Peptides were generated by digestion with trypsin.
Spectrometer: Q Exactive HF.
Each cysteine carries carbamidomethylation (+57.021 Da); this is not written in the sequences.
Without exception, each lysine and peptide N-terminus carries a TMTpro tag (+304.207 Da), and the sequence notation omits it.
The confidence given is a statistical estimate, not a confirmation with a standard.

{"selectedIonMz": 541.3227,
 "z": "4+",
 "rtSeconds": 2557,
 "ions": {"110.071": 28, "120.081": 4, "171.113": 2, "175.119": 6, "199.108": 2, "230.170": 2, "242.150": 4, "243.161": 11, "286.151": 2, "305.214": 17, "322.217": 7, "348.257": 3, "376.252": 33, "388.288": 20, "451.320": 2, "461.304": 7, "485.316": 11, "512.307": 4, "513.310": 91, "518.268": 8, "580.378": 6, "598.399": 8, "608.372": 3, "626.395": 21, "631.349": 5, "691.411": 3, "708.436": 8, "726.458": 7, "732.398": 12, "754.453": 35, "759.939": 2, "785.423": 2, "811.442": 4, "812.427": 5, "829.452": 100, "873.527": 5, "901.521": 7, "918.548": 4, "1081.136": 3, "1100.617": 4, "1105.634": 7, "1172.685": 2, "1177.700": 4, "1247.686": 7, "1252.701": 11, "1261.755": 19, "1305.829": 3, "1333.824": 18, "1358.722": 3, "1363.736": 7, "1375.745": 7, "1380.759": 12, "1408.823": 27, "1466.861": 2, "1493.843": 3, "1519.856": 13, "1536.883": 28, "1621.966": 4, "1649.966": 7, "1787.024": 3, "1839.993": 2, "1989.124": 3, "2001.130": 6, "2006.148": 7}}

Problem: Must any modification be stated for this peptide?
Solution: No reportable modification.

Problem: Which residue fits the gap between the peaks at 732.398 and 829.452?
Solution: Subtraction gives 97.054, which matches the residue mass of proline (P) (97.053).

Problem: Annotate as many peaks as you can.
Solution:
H immonium: 110.071
F immonium: 120.081
internal-PT-CO: 171.113
y1: 175.119
internal-PT: 199.108
internal-IQ: 242.150
y2-NH3: 286.151
tag ion: 305.214
a1: 348.257
b1: 376.252
a2: 485.316
b2: 513.310
y4: 518.268
internal-FK: 580.378
a3: 598.399
b3: 626.395
y5: 631.349
internal-QFK: 708.436
a4: 726.458
y6: 732.398
b4: 754.453
y10-H2O²⁺: 759.939
y7-H2O: 811.442
y7-NH3: 812.427
y7: 829.452
a5: 873.527
b5: 901.521
y8: 1261.755
a6: 1305.829
b6: 1333.824
y9: 1408.823
y10-NH3: 1519.856
y10: 1536.883
y11: 1649.966
y12: 1787.024

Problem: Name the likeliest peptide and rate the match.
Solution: AHIQFKPTLSQQR
Confidence in the match: 0.99

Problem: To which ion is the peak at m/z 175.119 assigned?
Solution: The peak at m/z 175.119 is the ion y1, which here means the last residue (R), charge 1+.

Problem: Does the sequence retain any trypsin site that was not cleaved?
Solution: Missed sites: 0.

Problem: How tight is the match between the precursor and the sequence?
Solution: Using the theoretical m/z of 541.3227, one obtains an error of 0.0 ppm.

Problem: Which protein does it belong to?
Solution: Inter alpha-trypsin inhibitor, heavy chain 4 (Itih4, F7EYF5), residues 211 to 223.